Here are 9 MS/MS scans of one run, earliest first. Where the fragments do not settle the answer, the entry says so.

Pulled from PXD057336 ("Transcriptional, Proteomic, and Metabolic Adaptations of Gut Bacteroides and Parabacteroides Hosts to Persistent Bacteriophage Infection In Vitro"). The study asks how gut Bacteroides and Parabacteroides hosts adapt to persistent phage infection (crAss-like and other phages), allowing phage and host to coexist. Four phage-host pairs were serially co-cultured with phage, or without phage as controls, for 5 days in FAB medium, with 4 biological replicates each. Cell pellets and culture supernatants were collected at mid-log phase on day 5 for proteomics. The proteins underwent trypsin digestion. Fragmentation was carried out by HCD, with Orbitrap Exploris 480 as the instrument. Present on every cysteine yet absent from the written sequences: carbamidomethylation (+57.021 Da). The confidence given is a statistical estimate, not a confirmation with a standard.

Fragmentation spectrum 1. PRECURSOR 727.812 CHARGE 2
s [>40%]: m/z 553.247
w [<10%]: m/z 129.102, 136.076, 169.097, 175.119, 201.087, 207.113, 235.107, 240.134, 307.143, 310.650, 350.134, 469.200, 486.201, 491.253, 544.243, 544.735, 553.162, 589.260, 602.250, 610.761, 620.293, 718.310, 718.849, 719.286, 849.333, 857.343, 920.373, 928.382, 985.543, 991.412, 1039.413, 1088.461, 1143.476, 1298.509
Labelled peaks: 175.119: y1 +R, 491.253: y3 +CR, 620.293: y4 +E, 469.200: y7 2+ +AMD, 553.247: y9 2+ +PA, 610.761: y10 2+ +D, 235.107: b2 +AY, 350.134: b3 +D, 589.260: b6 +PAA, 849.333: y6-NH3, 920.373: y7-NH3, 991.412: y8-NH3, 1088.461: y9-NH3, 544.243: y9-H2O 2+, 544.735: y9-NH3 2+, 602.250: y10-NH3 2+, 207.113: a2, 169.097: int(PA), 240.134: int(PAA), 486.201: int(PAAMD), 136.076: Y immonium
Best hit: AYDPAAMDECRR
Confidence: firm, 99%
Other contenders: none found
Modifications: only the fixed ones; Chemical formula: C58H91N19O21S2; Intensity explained: 83%; Backbone bonds with an ion: 7 of 11; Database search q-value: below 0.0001; Order not fixed by the main ion series: A1-Y2, P4-A5, M7-D8, C10-R11

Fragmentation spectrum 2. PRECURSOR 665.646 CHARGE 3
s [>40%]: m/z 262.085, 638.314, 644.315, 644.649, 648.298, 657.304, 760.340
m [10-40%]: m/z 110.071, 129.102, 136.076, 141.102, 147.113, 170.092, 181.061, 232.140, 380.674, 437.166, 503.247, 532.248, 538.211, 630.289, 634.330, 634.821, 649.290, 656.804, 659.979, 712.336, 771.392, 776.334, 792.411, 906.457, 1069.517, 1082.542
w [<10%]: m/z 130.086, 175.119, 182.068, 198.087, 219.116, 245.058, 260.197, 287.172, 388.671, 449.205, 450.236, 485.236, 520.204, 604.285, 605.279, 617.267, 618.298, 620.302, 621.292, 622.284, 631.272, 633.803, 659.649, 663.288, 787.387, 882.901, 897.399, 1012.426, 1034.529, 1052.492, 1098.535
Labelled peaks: 175.119: y1 +R, 232.140: y2 +G, 532.248: y6, 663.288: y7 +M, 760.340: y8 +P, 380.674: y8 2+, 897.399: y9 +H, 449.205: y9 2+, 1012.426: y10 +D, 787.387: b7, 1098.535: b10 +PVD, 618.298: b11 2+ +H, 776.334: y15-NH3 2+, 644.315: prec-CH4SO 3+, 659.649: prec-H2O 3+, 659.979: prec-NH3 3+, 110.071: H immonium, 644.649: prec-CH4SO 3+ M+1
Best hit: NRGVVM[Oxidation]NPVDHPMGGGEGR
Confidence: good, 90%
Other contenders: none found
Modifications: oxidation on M6; Chemical formula: C80H131N29O27S2; Intensity explained: 31%; Backbone bonds with an ion: 8 of 18; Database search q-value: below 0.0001; Order not fixed by the main ion series: N1-N7, P8-V9, G14-E17

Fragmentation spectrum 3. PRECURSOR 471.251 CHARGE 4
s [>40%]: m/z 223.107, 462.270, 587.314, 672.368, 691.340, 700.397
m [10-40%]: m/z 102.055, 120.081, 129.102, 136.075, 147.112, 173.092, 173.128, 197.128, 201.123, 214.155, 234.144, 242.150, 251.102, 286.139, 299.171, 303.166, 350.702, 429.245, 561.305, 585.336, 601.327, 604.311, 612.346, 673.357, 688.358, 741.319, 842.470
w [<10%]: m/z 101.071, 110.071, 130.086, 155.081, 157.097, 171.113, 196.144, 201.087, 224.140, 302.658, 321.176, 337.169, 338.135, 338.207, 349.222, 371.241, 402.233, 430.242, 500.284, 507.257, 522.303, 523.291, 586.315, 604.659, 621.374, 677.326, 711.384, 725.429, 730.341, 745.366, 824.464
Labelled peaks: 147.112: y1 +K, 745.366: y7, 523.291: y14 3+, 561.305: y15 3+ +N, 604.311: y16 3+ +E, 201.087: b2 +AE, 129.102: y1-H2O, 130.086: y1-NH3, 173.092: a2, 102.055: E immonium, 110.071: H immonium
Best hit: AENERPTLIIGHTVM[Oxidation]GK
Confidence: good, 90%
Other contenders: none found
Modifications: oxidation on M15; Chemical formula: C80H136N24O26S; Intensity explained: 15%; Backbone bonds with an ion: 5 of 16; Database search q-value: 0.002; Order not fixed by the main ion series: E4-I10, G11-G16
Probable co-eluting peptide: SYSPWSSK (2+, m/z 471.22): 234.144: y2, 251.102: b2, 321.176: y3, 338.135: b3, 507.257: y4, 691.340: y6

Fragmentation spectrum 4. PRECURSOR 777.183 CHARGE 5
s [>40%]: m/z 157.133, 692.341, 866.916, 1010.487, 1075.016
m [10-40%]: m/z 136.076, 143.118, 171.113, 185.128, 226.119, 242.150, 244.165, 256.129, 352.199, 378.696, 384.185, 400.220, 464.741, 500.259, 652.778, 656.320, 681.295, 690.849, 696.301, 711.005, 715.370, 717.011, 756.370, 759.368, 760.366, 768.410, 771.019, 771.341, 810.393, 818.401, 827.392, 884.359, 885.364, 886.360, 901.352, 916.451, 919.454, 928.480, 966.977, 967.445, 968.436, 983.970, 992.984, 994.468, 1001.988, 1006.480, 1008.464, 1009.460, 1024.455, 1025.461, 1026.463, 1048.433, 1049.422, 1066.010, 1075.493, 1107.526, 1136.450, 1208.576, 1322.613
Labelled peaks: no assignments
Best hit: no reliable match

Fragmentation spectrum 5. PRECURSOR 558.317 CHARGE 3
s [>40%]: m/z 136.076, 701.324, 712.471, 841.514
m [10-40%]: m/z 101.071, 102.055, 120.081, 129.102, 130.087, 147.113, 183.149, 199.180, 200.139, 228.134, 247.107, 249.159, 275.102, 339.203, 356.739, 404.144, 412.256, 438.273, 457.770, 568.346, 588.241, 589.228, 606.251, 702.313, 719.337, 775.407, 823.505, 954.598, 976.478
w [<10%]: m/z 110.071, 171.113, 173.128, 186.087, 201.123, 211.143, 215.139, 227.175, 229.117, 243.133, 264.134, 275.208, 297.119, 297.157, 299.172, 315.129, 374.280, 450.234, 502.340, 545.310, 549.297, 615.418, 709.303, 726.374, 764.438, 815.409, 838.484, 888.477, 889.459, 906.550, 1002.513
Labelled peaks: 147.113: y1 +K, 275.208: y2 +K, 374.280: y3 +V, 502.340: y4 +Q, 615.418: y5 +L, 712.471: y6 +P, 356.739: y6 2+, 841.514: y7 +E, 954.598: y8 +I, 606.251: b5, 719.337: b6 +I, 129.102: y1-H2O, 130.087: y1-NH3, 823.505: y7-H2O, 412.256: y7-H2O 2+, 275.102: b2-NH3, 404.144: b3-NH3, 588.241: b5-H2O, 589.228: b5-NH3, 701.324: b6-H2O, 702.313: b6-NH3, 101.071: a1, 264.134: a2, 183.149: int(PL-CO), 186.087: int(AN), 199.180: int(II-CO), 200.139: int(NI-CO), 211.143: int(PL), 215.139: int(IE-CO), 227.175: int(II), 228.134: int(NI), 243.133: int(IE), 297.119: int(EAN-H2O), 299.172: int(ANI), 315.129: int(EAN), 339.203: int(PLQ), 438.273: int(PLQV), 102.055: E immonium, 136.076: Y immonium
Best hit: QYEANIIEPLQVKK
Confidence: good, 90%
Other contenders: none found
Modifications: none; Chemical formula: C76H125N19O23; Intensity explained: 77%; Backbone bonds with an ion: 9 of 13; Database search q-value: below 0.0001; Order not fixed by the main ion series: Q1-N5

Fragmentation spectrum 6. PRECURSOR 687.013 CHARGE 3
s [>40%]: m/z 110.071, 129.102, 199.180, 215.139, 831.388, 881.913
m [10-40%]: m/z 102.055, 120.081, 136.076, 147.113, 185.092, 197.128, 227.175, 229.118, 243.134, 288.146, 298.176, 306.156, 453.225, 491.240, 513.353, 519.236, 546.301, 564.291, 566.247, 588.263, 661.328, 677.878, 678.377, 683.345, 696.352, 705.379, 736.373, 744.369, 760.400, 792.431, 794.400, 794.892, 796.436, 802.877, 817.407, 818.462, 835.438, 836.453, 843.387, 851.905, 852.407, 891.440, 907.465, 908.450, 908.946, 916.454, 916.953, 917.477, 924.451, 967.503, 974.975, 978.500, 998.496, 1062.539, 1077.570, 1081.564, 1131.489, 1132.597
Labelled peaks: 147.113: y1 +K, 683.345: y6, 796.436: y7 +I, 1081.564: y10 +GEV, 794.400: y14 2+, 851.905: y15 2+ +D, 908.450: y16 2+ +L, 243.134: b2 +EI, 129.102: y1-H2O, 843.387: y15-NH3 2+, 831.388: b7-H2O, 102.055: a1, 215.139: a2, 110.071: H immonium, 136.076: Y immonium, 852.407: y15 2+ M+1, 908.946: y16 2+ M+1
Best hit: EILDTNYQGEVINHDVAK at M+1
Confidence: good, 85%
Other contenders: something else [speculative, 15%]
Modifications: none; Chemical formula: C89H140N24O32; Intensity explained: 37%; Backbone bonds with an ion: 7 of 17; Order not fixed by the main ion series: E1-I2, T5-Q8, G9-V11, N13-A17

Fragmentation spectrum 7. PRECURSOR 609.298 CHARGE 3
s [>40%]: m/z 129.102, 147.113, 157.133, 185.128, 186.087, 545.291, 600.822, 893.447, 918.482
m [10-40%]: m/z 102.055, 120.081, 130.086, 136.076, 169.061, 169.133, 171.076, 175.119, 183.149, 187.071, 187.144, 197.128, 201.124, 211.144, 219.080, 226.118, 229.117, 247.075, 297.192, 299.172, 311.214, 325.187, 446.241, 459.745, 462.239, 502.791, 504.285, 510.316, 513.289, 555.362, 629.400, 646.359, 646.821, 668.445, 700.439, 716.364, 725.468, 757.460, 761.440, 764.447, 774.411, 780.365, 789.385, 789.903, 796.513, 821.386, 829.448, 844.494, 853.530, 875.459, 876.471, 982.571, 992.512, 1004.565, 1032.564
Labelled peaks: 147.113: y1 +K, 462.239: y4 +PAM[Oxidation], 646.359: y6 +IA, 646.821: y12 2+, 821.386: y15 2+ +DSF, 185.128: b2 +AL, 129.102: y1-H2O, 130.086: y1-NH3, 789.385: b8-NH3, 157.133: a2, 120.081: F immonium
Best hit: ALDSFSGKDQMIAPAM[Oxidation]K
Confidence: good, 85%
Other contenders: something else [speculative, 15%]
Modifications: oxidation on M16; Chemical formula: C78H128N20O26S2; Intensity explained: 23%; Backbone bonds with an ion: 5 of 16; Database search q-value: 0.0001; Order not fixed by the main ion series: A1-L2, D3-F5, S6-M11, I12-A13, P14-M16
Probable co-eluting peptide: AGPVLM[Oxidation]EPIM[Oxidation]K (2+, m/z 609.32): 226.118: b3, 325.187: b4, 504.285: y4, 780.365: y6, 893.447: y7, 992.512: y8

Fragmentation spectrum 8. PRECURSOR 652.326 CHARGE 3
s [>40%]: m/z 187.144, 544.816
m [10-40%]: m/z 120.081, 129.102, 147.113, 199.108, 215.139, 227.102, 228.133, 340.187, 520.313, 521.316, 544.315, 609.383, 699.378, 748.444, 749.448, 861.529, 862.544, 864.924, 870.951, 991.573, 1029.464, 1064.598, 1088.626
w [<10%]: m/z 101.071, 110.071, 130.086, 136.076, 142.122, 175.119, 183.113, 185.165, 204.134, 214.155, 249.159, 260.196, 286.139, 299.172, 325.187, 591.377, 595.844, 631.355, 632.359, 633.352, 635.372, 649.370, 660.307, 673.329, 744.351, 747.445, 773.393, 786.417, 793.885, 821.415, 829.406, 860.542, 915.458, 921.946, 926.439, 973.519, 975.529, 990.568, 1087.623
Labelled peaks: no assignments
Best hit: no reliable match

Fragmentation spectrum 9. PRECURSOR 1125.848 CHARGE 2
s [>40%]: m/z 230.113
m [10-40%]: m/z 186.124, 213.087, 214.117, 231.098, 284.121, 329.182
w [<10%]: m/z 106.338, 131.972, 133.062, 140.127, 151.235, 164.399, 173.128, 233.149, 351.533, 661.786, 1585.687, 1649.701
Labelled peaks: no assignments
Best hit: unidentified